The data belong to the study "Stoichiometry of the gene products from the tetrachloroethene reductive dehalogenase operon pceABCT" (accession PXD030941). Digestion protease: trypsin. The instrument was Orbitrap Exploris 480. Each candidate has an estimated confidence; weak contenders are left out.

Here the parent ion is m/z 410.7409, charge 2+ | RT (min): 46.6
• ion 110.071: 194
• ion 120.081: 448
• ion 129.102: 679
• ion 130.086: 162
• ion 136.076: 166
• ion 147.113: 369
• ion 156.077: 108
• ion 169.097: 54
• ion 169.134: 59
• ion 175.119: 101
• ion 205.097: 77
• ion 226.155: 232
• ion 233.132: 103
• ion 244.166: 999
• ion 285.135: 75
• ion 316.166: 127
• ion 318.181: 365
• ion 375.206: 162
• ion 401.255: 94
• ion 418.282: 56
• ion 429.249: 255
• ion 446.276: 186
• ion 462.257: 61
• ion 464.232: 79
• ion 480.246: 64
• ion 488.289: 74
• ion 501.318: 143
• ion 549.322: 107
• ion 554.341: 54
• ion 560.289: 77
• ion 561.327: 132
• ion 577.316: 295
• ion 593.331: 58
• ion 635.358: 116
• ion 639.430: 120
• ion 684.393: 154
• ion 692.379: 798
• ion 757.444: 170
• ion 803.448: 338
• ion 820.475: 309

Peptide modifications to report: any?
No, none.

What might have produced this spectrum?
#1 KGFLMPK (prob. 0.99)

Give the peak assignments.
147.113 y1 +K | 244.166 y2 +P | 375.206 y3 +M | 488.289 y4 +L | 635.358 y5 +F | 318.181 y5^2 | 692.379 y6 +G | 446.276 b4 | 577.316 b5 +M | 129.102 y1-H2O | 130.086 y1-NH3 | 226.155 y2-H2O | 169.097 b2-NH3 | 316.166 b3-NH3 | 429.249 b4-NH3 | 560.289 b5-NH3 | 418.282 a4 | 549.322 a5 | 820.475 precursor | 205.097 internal GF | 120.081 F immonium

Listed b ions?
b4 and b5.

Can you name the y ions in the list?
y1, y2, y3, y4, y5 and y6.